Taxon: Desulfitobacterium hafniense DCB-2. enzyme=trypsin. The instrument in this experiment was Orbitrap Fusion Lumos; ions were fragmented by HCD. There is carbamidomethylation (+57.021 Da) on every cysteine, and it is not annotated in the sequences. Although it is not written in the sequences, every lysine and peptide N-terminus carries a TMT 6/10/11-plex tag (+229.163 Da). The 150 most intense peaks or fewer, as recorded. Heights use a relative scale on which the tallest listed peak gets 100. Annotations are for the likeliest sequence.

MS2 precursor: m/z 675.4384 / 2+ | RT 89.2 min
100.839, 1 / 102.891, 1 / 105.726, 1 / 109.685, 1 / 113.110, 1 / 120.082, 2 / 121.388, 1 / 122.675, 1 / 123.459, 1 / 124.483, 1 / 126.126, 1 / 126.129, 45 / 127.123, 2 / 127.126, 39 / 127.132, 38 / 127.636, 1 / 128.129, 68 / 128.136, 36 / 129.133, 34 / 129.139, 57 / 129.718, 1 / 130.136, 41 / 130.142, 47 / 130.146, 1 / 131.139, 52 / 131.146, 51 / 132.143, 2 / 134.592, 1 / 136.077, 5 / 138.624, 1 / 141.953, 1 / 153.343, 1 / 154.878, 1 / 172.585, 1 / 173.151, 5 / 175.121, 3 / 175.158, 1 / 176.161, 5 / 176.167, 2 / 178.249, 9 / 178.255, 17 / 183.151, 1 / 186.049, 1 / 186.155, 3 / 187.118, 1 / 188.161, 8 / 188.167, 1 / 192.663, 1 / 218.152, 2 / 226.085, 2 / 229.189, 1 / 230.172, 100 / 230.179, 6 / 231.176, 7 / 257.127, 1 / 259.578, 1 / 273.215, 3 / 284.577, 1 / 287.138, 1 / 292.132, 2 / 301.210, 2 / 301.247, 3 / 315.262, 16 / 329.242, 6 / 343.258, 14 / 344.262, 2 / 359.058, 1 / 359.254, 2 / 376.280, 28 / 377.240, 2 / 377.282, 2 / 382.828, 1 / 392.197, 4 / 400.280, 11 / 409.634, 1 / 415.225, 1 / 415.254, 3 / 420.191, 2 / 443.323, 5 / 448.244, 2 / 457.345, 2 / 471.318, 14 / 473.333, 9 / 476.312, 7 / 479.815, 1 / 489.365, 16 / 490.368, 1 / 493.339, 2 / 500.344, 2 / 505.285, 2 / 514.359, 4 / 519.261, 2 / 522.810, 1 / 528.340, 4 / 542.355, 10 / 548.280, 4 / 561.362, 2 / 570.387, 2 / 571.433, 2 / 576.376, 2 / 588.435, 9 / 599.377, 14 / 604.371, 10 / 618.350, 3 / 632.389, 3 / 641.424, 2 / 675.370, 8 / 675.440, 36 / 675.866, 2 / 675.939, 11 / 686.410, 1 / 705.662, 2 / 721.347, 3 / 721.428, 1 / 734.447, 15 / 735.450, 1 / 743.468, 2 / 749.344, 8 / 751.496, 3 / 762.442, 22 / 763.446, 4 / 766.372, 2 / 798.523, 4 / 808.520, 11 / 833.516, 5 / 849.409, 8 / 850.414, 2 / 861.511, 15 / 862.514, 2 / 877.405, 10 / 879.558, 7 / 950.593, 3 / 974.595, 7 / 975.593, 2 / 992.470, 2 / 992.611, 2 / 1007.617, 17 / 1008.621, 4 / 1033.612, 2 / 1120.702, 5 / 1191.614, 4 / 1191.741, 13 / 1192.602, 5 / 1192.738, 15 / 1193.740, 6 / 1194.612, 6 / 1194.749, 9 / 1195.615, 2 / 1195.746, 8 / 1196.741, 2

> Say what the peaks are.
376.280 -> y1, 489.365 -> y2, 588.435 -> y3, 751.496 -> y4, 808.520 -> y5, 879.558 -> y6, 950.593 -> y7, 1007.617 -> y8, 343.258 -> b1, 400.280 -> b2, 471.318 -> b3, 542.355 -> b4, 599.377 -> b5, 762.442 -> b6, 861.511 -> b7, 974.595 -> b8, 359.254 -> y1-NH3, 315.262 -> a1, 443.323 -> a3, 514.359 -> a4, 734.447 -> a6, 833.516 -> a7, 675.440 -> prec 2+, 257.127 -> internal-GAAG, 292.132 -> internal-AGY, 136.077 -> imm. Y, 230.172 -> cleaved tag, 126.126 -> tag reporter, 126.129 -> tag reporter, 127.123 -> tag reporter, 127.126 -> tag reporter, 127.132 -> tag reporter, 128.129 -> tag reporter, 128.136 -> tag reporter, 129.133 -> tag reporter, 129.139 -> tag reporter, 130.136 -> tag reporter, 130.142 -> tag reporter, 130.146 -> tag reporter, 131.139 -> tag reporter, 131.146 -> tag reporter, 132.143 -> tag reporter iso1, 231.176 -> cleaved tag iso1, 344.262 -> b1 iso1, 377.282 -> y1 iso1, 490.368 -> y2 iso1, 675.939 -> prec 2+ iso1, 735.450 -> a6 iso1, 763.446 -> b6 iso1, 862.514 -> b7 iso1, 975.593 -> b8 iso1, 1008.621 -> y8 iso1

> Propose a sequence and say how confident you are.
{"IGAAGYVLK": "firm"}

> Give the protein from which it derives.
Stage 0 sporulation protein A homolog (Dhaf_1205, B8G148), residues 98 to 106.

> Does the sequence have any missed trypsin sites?
Missed cleavages: none.

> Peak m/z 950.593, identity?
The peak at m/z 950.593 is assigned to y7, which represents the last 7 residues (AAGYVLK), charge 1+.